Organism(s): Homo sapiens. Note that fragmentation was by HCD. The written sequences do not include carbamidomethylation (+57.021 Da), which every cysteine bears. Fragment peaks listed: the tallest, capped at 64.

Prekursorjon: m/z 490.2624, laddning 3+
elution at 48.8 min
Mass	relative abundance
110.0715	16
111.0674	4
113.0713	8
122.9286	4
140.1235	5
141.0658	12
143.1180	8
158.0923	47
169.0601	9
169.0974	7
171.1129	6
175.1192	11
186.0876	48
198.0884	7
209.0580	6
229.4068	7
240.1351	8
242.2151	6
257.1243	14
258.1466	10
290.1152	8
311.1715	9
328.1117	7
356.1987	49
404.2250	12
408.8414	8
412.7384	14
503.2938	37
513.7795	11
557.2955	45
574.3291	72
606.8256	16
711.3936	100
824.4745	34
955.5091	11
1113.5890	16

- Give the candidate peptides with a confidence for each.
  1) NAAVSAMLHAVAASR - 99%

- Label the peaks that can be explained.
  110.0715: H immonium, 143.1180: int. AV-28, 158.0923: a_2, 169.0601: b_2-17, 171.1129: int. AV, 175.1192: y_1, 186.0876: b_2, 240.1351: int. AVS-18, 257.1243: b_3, 258.1466: int. AVS, 290.1152: int. SAM, 404.2250: y_4, 412.7384: y_8^2, 503.2938: y_5, 513.7795: y_10^2, 557.2955: y_11^2, 574.3291: y_6, 606.8256: y_12^2, 711.3936: y_7, 824.4745: y_8, 955.5091: y_9, 1113.5890: y_11

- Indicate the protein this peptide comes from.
  Coiled-coil domain-containing protein 97 (CCDC97, Q96F63), residues 60 to 74.

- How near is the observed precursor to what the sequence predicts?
  Taking 490.2612 as the calculated m/z, the error equals +2.5 ppm.

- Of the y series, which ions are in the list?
  y1, y4, y5, y6, y7, y8, y9, y10, y11 and y12.